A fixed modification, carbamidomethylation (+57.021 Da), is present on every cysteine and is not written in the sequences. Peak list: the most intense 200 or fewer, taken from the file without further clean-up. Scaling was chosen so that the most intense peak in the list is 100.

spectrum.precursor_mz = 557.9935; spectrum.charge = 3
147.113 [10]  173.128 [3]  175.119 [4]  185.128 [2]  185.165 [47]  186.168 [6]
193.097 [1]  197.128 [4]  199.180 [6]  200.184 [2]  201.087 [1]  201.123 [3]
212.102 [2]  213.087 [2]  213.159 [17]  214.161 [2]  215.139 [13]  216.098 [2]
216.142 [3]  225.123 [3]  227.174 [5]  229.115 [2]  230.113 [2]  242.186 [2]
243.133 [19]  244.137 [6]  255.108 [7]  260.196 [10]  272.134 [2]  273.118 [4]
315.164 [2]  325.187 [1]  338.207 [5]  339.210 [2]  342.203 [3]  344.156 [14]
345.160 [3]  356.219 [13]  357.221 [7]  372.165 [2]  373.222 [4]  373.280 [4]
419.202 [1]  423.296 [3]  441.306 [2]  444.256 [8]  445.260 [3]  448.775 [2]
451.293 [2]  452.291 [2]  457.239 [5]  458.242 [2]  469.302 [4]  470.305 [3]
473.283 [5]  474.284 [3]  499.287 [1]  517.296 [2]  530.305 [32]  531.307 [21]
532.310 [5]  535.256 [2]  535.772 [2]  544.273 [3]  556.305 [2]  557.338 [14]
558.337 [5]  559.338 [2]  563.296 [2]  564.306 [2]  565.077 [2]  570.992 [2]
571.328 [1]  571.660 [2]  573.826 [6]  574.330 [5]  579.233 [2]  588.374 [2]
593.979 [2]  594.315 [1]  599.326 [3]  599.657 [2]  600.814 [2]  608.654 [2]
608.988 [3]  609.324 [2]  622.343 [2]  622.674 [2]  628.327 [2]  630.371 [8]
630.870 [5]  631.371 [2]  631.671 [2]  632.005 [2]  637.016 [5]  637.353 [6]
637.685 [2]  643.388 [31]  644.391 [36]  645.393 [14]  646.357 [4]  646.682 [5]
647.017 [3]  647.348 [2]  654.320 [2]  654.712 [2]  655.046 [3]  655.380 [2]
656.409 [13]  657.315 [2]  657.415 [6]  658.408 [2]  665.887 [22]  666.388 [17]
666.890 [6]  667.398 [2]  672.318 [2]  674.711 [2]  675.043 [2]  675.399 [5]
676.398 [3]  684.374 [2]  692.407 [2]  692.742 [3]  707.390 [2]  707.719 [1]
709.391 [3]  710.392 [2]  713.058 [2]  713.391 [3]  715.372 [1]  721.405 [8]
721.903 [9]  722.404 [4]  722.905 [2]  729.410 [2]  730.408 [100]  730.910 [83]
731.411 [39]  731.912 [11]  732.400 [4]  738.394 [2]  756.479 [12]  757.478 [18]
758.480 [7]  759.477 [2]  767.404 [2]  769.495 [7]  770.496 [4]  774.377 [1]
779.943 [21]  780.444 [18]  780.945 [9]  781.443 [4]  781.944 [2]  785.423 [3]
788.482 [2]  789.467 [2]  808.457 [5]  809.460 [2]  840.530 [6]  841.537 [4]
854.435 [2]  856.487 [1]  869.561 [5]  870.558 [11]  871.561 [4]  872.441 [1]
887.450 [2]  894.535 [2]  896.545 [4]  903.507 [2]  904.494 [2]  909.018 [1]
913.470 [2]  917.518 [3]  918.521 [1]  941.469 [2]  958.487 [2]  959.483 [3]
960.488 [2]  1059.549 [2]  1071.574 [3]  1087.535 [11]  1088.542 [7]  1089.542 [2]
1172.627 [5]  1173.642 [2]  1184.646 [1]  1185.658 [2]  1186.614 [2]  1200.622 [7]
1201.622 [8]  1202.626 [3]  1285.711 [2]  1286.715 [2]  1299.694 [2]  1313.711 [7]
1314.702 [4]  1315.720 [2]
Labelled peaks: 147.113 y1, 260.196 y2, 373.280 y3, 588.374 y5, 675.399 y6, 338.207 y6(2+), 788.482 y7, 903.507 y8, 530.305 y9(2+), 573.826 y10(2+), 630.371 y11(2+), 665.887 y12(2+), 730.408 y13(2+), 779.943 y14(2+), 213.159 b2, 342.203 b3, 499.287 b9(2+), 1299.694 b12, 242.186 y2-18, 721.405 y13-18(2+), 721.903 y13-17(2+), 185.165 a2, 173.128 internal IS-28, 185.128 internal AI, 199.180 internal LL-28, 201.087 internal EA, 201.123 internal IS, 216.098 internal SQ, 227.174 internal LL, 272.134 internal RD, 357.221 internal ISR, 186.168 a2 isotope, 200.184 internal LL-28 isotope, 214.161 b2 isotope, 574.330 y10(2+) isotope, 630.870 y11(2+) isotope, 631.371 y11(2+) 2nd isotope, 666.388 y12(2+) isotope, 666.890 y12(2+) 2nd isotope, 676.398 y6 isotope, 722.404 y13-17(2+) isotope, 722.905 y13-17(2+) 2nd isotope, 730.910 y13(2+) isotope, 731.411 y13(2+) 2nd isotope, 731.912 y13(2+) 3rd isotope, 780.444 y14(2+) isotope, 780.945 y14(2+) 2nd isotope, 781.443 y14(2+) 3rd isotope
Call: LVEAISRDLSSQLLK
Probability: 99%
Runners-up: none in contention
Chemical formula: C73H130N20O24 | Precursor error: +1.2 ppm | Backbone bonds with an ion: 13 of 14 | Protein match: Cytoplasmic dynein 1 heavy chain 1 (DYNC1H1, Q14204) | Residues: 380-394 | Neutral mass: 1670.959 Da | Order not shown by the fragments: S11-Q12

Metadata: The biological source of the sample is Homo sapiens. The study asks how much of the proteome change seen in cell-cycle-arrested human NB4 myeloid leukemia cells reflects arrest-specific stress rather than normal cell cycle regulation. Cells were arrested in G0/G1 by serum starvation, in S phase by hydroxyurea or in G2 by the CDK1 inhibitor RO-3306, in triplicate. Label-free proteomes were compared with each other and with an earlier elutriation dataset. Sample conditions: strain: NB4; material: cells; medium: RPMI-1640; method: label-free nanoLC-MS/MS, Q Exactive, Top10 HCD. Digestion was done with trypsin. These are HCD spectra.